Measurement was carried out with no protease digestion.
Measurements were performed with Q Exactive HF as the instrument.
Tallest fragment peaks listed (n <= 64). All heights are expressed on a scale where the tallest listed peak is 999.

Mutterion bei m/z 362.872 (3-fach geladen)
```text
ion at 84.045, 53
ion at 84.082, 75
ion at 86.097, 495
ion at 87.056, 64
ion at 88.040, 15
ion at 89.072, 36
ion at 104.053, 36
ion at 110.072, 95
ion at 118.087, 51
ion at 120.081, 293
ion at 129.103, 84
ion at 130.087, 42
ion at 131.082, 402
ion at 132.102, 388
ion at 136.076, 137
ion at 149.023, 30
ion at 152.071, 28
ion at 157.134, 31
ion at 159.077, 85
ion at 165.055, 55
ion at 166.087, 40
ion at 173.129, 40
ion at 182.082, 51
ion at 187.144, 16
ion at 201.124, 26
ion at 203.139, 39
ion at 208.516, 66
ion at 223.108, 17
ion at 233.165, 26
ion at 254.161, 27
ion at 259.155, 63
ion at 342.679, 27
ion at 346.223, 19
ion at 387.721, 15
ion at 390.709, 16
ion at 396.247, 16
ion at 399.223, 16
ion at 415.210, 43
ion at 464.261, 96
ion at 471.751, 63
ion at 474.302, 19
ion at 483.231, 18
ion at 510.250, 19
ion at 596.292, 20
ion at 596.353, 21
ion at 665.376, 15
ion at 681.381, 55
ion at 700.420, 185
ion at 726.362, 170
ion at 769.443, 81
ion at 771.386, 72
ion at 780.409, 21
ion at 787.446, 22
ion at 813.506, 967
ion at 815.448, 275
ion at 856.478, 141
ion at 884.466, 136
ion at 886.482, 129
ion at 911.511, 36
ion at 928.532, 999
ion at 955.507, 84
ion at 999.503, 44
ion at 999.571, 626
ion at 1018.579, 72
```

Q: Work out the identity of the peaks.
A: y1 = 132.102; y2 = 203.139; y7 = 813.506; y8 = 928.532; y9 = 999.571; b2 = 159.077; b7 = 771.386; b8 = 884.466; b9 = 955.507; y8-NH3 = 911.511; a2 = 131.082; a8 = 856.478; imm Q-NH3 = 84.045; imm L/I = 86.097; imm D = 88.040

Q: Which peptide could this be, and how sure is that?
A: SADGRRQLAL (99%)

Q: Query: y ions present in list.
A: y1, y2, y7, y8 and y9.

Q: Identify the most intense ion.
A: The peak at m/z 928.532 comes from y8, that is, the last 8 residues (DGRRQLAL), charge 1+.